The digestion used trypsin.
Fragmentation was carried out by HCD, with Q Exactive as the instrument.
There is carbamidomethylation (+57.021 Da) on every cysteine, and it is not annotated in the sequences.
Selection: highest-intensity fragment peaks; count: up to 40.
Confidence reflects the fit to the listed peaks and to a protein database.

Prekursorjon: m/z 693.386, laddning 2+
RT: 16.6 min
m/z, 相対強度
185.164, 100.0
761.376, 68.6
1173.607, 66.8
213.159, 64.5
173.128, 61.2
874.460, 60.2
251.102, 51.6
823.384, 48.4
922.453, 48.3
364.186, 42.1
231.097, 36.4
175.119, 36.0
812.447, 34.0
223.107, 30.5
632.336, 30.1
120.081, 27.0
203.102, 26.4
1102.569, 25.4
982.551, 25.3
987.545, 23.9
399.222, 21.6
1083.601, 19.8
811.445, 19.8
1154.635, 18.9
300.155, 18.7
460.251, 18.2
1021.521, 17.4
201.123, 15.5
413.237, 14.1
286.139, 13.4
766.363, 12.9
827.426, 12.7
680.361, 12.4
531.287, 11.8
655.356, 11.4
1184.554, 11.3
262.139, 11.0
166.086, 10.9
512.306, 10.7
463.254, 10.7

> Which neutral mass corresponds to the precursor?
(m/z − 1.00728) × 2 = 1384.757 Da.

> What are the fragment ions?
y1 +R: 175.119
y4 +GID: 460.251
y5 +A: 531.287
y6 +T: 632.336
y7 +E: 761.376
y8 +I: 874.460
y9 +L: 987.545
y10 +N[+0.9840]: 1102.569
y11 +A: 1173.607
b2 +LV: 213.159
b4 +AN[+0.9840]: 399.222
b5 +L: 512.306
a2: 185.164
internal-ET-CO: 203.102
internal-ET: 231.097
internal-VAN[+0.9840]: 286.139
internal-AN[+0.9840]L: 300.155
internal-AN[+0.9840]LI: 413.237

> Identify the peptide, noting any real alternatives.
1) LVAN[+0.9840]LIETAGIDR | very strong, 99%

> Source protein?
Ribose-phosphate pyrophosphokinase A (prsA, Q54PA9, Dictyostelium discoideum), residues 113 to 125.

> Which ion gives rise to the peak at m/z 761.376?
The identity of the m/z 761.376 peak is y7: the last 7 residues (ETAGIDR), charge 1+.